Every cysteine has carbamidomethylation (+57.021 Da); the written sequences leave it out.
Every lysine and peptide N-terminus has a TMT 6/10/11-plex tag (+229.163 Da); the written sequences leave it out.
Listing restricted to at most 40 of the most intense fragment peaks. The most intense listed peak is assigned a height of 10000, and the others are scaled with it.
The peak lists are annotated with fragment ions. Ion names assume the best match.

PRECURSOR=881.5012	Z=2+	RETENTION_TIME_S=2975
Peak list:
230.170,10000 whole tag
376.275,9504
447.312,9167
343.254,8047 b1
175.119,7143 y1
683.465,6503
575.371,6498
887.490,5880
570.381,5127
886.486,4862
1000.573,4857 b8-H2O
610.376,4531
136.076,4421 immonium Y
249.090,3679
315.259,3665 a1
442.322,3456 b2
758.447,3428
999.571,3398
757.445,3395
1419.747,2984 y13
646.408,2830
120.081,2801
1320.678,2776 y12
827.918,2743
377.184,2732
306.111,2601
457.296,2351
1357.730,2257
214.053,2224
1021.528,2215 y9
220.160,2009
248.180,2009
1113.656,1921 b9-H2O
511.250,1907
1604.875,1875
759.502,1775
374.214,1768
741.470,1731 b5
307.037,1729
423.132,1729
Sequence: IVGLEGYGIEVVER [probable, 90%]
Molecular formula: C77[13C]4H133N18[15N]O24 | Precursor error: +0.2 ppm | Share of listed intensity explained: 34% | Cleavages seen: 4 of 13 | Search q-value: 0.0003

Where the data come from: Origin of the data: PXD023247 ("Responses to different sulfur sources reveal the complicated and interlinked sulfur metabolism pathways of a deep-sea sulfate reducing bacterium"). Sampled organism(s): Oceanidesulfovibrio marinus. Sample details: run type: fraction series; strain: CS1; material: cells. Digest: trypsin. Tandem mass spectra were obtained on Q Exactive Plus by means of HCD fragmentation.